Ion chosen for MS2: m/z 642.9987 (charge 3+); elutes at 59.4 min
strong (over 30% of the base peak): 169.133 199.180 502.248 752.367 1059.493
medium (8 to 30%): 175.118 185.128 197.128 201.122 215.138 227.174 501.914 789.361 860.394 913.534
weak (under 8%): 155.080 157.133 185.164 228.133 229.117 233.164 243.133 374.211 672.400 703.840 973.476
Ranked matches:
1. AGVPVPGFSAALAHYDQAR (90%)
Modified residues: none
Molecular formula: C87H131N25O25
Calculated monoisotopic mass: 1925.9748 Da
Error: -0.3 ppm
Bond coverage: 8 of 18
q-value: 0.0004
Neutral mass: 1925.974 Da
Residues whose order the peaks leave open: A1-V3, P4-V5, G7-A11, H14-D16, Q17-A18
Fragment assignments:
175.118,y1
228.133,b3
374.211,y3
703.840,y13^2
752.367,y14^2
789.361,y6
860.394,y7
973.476,y8

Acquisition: Experimental condition: organism: Homo sapiens; material: dental calculus (ancient). Digested with trypsin. Data were collected on Q Exactive HF.